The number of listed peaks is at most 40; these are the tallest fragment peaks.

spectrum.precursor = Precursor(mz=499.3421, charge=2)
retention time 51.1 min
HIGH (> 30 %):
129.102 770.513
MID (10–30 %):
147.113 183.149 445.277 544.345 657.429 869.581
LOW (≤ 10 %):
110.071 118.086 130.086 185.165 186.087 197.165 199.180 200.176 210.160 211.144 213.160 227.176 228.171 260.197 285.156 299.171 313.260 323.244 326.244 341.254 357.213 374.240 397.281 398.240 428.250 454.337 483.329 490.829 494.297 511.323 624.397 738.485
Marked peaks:
129.102,y1-18
130.086,y1-17
147.113,y1
185.165,int. VI-28
186.087,int. AN
199.180,int. IL-28
200.176,a2
210.160,b2-18
211.144,b2-17
213.160,int. VI
227.176,int. IL
228.171,b2
260.197,y2
285.156,int. VAN
299.171,int. ANL
313.260,a3
323.244,b3-18
326.244,int. VIL
341.254,b3
357.213,y3-17
374.240,y3
397.281,int. ILVA
398.240,int. LVAN
428.250,y4-17
445.277,y4
454.337,b4
490.829,precursor-17(2+)
544.345,y5
657.429,y6
738.485,b7
770.513,y7
869.581,y8
Sequence: KVILVANLK
How sure: very high, 99%
Mass error: +0.1 ppm; Intensity explained: 89%; Cleavages seen: 8 of 8; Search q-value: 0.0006; From protein: Methionine--tRNA ligase (metG, A0A857DEP2); Protein positions: 619-627; Observed mass: 996.670 Da

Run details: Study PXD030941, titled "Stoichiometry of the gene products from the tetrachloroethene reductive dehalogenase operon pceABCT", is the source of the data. The sample is from Dehalobacter restrictus. Protease used: trypsin. Instrument and fragmentation method: Orbitrap Exploris 480, HCD.